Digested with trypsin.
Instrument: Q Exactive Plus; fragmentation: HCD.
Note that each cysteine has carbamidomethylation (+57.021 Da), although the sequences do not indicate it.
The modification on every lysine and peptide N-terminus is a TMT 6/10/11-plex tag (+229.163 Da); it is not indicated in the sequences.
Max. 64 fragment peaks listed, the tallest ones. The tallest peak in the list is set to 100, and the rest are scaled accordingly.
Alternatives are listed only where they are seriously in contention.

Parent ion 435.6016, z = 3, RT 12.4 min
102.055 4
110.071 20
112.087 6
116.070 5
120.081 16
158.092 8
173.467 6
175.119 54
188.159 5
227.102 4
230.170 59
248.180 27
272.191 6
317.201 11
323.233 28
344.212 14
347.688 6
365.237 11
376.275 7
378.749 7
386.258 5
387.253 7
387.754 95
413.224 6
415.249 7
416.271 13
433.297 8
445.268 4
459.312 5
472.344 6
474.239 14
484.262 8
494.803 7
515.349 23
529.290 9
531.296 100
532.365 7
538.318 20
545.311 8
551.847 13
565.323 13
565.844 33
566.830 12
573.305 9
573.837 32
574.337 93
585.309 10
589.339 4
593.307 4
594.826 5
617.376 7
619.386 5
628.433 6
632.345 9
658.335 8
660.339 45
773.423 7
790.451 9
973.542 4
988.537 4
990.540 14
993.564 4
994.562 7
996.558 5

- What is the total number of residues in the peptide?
  Residues: 7.

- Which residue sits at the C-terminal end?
  Arginine [R].

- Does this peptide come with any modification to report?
  No, none.

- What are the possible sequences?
  SVDELKR (99%)

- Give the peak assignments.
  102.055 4 imm E
110.071 20 n/a
112.087 6 imm R-NH3
116.070 5 n/a
120.081 16 n/a
158.092 8 y1-NH3
173.467 6 n/a
175.119 54 y1
188.159 5 n/a
227.102 4 n/a
230.170 59 intact tag
248.180 27 n/a
272.191 6 n/a
317.201 11 b1
323.233 28 y3^2
344.212 14 n/a
347.688 6 n/a
365.237 11 n/a
376.275 7 n/a
378.749 7 y4-H2O^2
386.258 5 n/a
387.253 7 n/a
387.754 95 y4^2
413.224 6 n/a
415.249 7 n/a
416.271 13 b2
433.297 8 n/a
445.268 4 y5^2
459.312 5 n/a
472.344 6 n/a
474.239 14 n/a
484.262 8 n/a
494.803 7 y6^2
515.349 23 y2-NH3
529.290 9 n/a
531.296 100 b3
532.365 7 n/a
538.318 20 n/a
545.311 8 n/a
551.847 13 n/a
565.323 13 n/a
565.844 33 b6^2
566.830 12 n/a
573.305 9 n/a
573.837 32 n/a
574.337 93 n/a
585.309 10 n/a
589.339 4 n/a
593.307 4 n/a
594.826 5 n/a
617.376 7 n/a
619.386 5 n/a
628.433 6 y3-NH3
632.345 9 a4
658.335 8 n/a
660.339 45 b4
773.423 7 b5
790.451 9 n/a
973.542 4 n/a
988.537 4 n/a
990.540 14 n/a
993.564 4 n/a
994.562 7 n/a
996.558 5 n/a

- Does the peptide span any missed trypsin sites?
  1; cleavage was missed after K6.

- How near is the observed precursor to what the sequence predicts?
  Compared with the calculated m/z (435.6028), the error amounts to -2.7 ppm.